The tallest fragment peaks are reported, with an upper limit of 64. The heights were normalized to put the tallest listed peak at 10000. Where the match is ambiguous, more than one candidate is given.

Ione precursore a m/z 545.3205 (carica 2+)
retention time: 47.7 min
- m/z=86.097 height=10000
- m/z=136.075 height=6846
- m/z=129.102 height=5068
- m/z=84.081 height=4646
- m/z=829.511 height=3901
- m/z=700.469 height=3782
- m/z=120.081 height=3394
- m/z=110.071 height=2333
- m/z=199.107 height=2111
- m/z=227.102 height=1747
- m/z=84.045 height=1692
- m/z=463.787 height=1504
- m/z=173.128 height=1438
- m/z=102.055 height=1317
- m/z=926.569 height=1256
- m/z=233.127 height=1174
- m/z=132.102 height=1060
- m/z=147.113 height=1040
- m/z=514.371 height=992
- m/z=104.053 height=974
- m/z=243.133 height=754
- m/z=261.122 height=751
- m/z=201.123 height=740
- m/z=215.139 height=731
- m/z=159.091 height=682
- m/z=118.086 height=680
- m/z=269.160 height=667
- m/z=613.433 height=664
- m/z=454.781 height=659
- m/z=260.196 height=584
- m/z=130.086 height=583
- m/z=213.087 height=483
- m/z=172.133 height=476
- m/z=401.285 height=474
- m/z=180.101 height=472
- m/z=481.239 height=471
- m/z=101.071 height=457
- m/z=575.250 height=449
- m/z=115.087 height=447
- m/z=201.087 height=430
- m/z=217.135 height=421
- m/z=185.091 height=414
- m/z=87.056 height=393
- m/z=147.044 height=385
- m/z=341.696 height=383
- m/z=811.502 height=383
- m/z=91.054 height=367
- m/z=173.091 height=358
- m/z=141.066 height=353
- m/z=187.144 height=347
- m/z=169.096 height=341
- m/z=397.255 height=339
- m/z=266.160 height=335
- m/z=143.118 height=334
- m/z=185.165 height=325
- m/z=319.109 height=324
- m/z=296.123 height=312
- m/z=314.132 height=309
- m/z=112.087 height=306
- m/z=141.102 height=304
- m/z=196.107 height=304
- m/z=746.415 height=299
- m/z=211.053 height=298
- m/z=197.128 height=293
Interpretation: YPESVIRLI 0.99
Chemical formula: C51H84N12O14
Precursor error: +3.2 ppm
Backbone bonds with an ion: 7 of 8
Protein match: Protein mono-ADP-ribosyltransferase TIPARP (TIPARP, Q7Z3E1)
Residues the ladder does not order: R7-L8
Matched peaks: 84.045 imm(E-18); 86.097 imm(L/I); 102.055 imm(E); 112.087 imm(R-17); 132.102 y1; 136.075 imm(Y); 199.107 internal-PE-28; 227.102 internal-PE; 233.127 a2; 261.122 b2; 296.123 internal-PES-18; 314.132 internal-PES; 401.285 y3; 454.781 y8-18^2; 463.787 y8^2; 514.371 y4; 613.433 y5; 700.469 y6; 811.502 y7-18; 829.511 y7; 926.569 y8

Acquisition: The sample is from Homo sapiens. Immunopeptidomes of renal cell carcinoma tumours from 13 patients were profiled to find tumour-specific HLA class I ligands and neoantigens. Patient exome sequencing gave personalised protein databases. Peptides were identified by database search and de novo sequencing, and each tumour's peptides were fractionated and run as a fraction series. Tissue pulverised and lysed; HLA class I complexes immunopurified with W6/32 antibody on Protein G; peptides eluted in 10% acetic acid; offline RP-HPLC into 11 pooled fractions; nano LC-MS/MS on Q Exactive, label-free. The sample: material: kidney tumour tissue; clinical group: renal cell carcinoma; extract: HLA class I immunopeptides (W6/32 immunoprecipitation); fraction: 7. Undigested sample; no protease applied. The mass spectrometer used for acquisition was Q Exactive HF.